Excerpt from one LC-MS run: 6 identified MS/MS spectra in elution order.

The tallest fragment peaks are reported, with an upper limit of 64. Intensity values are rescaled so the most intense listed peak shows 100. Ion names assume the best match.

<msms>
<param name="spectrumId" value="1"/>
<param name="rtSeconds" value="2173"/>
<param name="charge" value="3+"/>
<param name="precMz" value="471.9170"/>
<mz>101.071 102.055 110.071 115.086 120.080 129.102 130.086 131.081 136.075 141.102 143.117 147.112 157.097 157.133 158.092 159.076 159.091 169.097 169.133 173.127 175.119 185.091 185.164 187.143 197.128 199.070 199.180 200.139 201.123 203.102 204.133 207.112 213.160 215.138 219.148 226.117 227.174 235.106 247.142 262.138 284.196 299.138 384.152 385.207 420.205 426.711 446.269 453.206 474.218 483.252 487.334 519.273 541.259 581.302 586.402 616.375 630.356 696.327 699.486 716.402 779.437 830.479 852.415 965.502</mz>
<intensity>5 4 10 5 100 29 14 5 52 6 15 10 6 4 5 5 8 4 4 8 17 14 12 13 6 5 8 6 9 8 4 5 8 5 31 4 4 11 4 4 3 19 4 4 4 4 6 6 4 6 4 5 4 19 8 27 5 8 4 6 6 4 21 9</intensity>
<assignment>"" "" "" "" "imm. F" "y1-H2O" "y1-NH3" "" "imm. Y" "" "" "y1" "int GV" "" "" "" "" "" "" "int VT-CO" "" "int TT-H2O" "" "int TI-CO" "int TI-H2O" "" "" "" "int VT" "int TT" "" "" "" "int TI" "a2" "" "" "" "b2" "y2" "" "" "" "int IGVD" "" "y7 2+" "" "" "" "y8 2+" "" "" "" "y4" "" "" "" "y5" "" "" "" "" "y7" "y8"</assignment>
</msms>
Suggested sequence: FVTTIGVDYRDK (high, 99%)
Mass error: -0.6 ppm | Backbone bonds with an ion: 7 of 11 | Species: Phaeodactylum tricornutum | Stretches of unproven order: F1-V2, G6-V7, Y9-R10

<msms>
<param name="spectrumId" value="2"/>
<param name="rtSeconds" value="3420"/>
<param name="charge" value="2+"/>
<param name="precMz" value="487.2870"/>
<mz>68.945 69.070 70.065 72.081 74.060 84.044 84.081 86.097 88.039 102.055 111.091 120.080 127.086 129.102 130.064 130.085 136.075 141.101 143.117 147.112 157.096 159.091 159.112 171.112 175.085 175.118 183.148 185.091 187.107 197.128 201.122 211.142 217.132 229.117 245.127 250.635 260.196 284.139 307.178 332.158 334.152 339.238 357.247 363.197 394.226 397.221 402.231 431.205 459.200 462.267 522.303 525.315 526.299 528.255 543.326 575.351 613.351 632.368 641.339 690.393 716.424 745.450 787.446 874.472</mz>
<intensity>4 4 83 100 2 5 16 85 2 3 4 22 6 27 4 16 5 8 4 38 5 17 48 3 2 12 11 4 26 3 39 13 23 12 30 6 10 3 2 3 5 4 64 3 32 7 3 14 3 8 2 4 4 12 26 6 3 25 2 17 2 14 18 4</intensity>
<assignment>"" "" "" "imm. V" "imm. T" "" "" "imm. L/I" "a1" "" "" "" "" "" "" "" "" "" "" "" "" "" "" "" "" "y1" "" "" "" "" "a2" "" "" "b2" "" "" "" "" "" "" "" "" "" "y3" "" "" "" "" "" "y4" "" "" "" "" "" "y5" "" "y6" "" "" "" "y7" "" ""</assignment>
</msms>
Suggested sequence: DIIGLVTSR (high, 99%)
Mass error: -1.0 ppm | Backbone bonds with an ion: 6 of 8 | Species: Phaeodactylum tricornutum | Stretches of unproven order: D1-I2, T7-S8

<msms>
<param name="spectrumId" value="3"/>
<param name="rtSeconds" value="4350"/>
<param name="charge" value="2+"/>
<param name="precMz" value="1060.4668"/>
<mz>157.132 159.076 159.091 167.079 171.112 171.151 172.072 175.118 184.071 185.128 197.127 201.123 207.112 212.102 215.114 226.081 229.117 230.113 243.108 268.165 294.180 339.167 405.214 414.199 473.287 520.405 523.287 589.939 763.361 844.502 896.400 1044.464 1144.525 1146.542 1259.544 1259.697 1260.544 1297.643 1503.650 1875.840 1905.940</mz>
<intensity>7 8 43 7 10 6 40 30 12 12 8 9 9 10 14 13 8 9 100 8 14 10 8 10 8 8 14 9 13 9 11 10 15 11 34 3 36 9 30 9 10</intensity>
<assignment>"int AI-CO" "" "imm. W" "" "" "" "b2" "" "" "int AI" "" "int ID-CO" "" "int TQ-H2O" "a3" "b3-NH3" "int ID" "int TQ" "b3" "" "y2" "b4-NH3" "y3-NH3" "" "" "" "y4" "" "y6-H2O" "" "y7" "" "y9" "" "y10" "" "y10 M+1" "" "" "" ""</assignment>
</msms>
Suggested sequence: NGAIDFGWDTFDEETQFK (fairly high, 90%)
Mass error: +0.9 ppm | Backbone bonds with an ion: 7 of 17 | Stretches of unproven order: N1-G2, I4-W8, T10-F11, D12-E14, T15-Q16, F17-K18

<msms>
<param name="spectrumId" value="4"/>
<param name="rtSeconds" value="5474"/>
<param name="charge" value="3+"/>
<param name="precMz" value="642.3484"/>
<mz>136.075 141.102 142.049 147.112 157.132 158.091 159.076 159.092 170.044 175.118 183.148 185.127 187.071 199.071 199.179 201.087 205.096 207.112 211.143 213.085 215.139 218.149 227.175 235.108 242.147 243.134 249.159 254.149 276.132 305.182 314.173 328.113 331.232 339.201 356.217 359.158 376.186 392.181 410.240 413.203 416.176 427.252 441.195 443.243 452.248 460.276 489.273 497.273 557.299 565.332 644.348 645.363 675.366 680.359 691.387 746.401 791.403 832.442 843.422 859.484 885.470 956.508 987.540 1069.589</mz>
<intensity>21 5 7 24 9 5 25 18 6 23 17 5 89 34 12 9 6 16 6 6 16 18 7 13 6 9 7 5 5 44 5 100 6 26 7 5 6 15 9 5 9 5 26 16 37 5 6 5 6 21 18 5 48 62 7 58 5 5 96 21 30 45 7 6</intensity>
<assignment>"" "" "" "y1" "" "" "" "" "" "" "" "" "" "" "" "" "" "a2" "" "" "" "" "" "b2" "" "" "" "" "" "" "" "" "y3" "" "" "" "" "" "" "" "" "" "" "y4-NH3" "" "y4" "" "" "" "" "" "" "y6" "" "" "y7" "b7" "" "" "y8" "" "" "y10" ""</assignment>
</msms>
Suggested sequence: FSPIQAFFGAIASQEALK (fairly high, 90%)
Mass error: +7.2 ppm | Backbone bonds with an ion: 9 of 17 | Species: Phaeodactylum tricornutum | Stretches of unproven order: F1-S2, P3-F7, G9-A10, S13-Q14, A16-L17

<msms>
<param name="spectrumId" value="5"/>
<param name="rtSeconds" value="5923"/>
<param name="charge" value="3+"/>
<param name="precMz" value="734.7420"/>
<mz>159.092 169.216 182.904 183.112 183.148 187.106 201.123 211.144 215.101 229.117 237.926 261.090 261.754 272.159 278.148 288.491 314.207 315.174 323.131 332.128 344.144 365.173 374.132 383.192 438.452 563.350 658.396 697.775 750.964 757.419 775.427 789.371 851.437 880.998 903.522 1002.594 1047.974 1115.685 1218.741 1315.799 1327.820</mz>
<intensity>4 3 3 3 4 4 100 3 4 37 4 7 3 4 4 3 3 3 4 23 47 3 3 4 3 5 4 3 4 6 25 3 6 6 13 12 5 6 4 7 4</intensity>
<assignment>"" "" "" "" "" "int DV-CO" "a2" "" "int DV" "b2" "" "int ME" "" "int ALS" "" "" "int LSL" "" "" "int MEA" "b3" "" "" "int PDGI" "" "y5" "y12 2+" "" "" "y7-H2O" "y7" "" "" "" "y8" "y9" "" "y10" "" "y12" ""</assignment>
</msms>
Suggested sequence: DLDVMEALSLLVKPDGIFVK (fairly high, 90%)
Mass error: +1.1 ppm | Backbone bonds with an ion: 8 of 19 | Species: Phaeodactylum tricornutum | Stretches of unproven order: D1-L2, V4-L8, S9-L10, P14-D15, G16-K20

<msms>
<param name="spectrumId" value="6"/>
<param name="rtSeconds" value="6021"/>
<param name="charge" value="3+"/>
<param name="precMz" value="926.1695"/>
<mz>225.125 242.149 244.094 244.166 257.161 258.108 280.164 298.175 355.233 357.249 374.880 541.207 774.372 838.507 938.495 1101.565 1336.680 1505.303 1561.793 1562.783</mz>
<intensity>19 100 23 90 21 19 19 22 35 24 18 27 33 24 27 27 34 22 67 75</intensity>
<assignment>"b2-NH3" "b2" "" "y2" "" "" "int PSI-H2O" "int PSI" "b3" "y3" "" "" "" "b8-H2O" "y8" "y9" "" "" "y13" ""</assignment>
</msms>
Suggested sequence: IQLISTTVLM(+15.99)VPSIYYAAEYFLPK (fairly high, 90%)
Mass error: +2.1 ppm | Backbone bonds with an ion: 7 of 23 | Species: Phaeodactylum tricornutum | Stretches of unproven order: I1-Q2, I4-V11, P12-Y15, A17-F21, P23-K24

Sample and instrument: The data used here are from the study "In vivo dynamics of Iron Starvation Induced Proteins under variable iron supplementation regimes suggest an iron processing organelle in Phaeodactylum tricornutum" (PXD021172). Biological source: Phaeodactylum tricornutum. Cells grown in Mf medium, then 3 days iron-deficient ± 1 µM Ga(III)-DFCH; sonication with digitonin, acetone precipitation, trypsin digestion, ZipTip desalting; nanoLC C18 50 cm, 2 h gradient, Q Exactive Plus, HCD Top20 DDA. Sample conditions: material: cells. Digestion protease: trypsin. Acquisition was done on Q Exactive Plus.